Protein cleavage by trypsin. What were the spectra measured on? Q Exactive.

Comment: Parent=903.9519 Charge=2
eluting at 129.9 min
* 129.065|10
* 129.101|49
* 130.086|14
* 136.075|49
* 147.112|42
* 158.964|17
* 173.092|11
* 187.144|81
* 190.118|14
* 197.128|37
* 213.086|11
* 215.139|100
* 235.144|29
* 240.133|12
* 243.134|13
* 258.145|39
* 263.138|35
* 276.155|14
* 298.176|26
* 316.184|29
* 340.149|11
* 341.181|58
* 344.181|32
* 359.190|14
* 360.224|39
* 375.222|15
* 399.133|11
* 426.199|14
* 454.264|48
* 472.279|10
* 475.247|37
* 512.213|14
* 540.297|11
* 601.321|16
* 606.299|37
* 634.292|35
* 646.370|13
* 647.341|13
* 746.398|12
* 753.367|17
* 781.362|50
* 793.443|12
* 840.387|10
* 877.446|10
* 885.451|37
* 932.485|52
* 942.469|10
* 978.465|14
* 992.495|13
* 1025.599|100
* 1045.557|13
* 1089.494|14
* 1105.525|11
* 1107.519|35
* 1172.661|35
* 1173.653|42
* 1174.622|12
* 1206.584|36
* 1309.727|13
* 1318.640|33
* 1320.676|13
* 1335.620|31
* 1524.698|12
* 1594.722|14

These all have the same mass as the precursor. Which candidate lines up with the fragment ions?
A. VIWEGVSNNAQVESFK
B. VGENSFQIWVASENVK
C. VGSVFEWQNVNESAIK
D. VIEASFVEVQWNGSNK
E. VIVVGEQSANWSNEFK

Answer: B

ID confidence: 0.99
Fragment matches: {"129.101": "a2", "130.086": "y1-NH3", "147.112": "y1", "258.145": "a3", "360.224": "y3", "634.292": "b6", "647.341": "y6", "746.398": "y7", "932.485": "y8", "1045.557": "y9", "1318.640": "b12", "1320.676": "y11"}